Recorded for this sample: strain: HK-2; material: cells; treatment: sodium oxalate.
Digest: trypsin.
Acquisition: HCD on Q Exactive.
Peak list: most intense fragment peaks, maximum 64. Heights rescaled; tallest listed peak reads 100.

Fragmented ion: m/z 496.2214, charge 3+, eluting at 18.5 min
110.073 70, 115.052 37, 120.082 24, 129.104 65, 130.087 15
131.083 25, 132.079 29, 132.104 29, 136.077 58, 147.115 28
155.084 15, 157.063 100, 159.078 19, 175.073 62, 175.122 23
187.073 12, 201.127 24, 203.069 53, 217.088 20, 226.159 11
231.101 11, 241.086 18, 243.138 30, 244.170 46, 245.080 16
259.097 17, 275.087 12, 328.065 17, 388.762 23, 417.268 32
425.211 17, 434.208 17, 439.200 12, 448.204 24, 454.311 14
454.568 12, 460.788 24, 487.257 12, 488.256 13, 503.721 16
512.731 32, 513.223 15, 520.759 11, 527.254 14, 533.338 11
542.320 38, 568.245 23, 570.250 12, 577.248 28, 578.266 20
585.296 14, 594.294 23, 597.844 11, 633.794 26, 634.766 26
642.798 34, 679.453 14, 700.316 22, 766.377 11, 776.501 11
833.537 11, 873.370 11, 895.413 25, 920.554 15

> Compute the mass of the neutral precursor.
1485.642 Da, i.e. (m/z − 1.00728) × 3.

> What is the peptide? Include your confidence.
SDEDEERVHEEL
Est. probability: 99%
Lower-ranked matches: -

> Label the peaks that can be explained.
110.073 is Imm-H, 132.104 is y1, 175.073 is a2, 203.069 is b2, 243.138 is y2-18, 520.759 is y8(2+), 527.254 is y4, 633.794 is y10-18(2+), 642.798 is y10(2+), 700.316 is y11(2+)

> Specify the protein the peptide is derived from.
Peptidyl-prolyl cis-trans isomerase FKBP10 (FKBP10, Q96AY3), residues 571 to 582.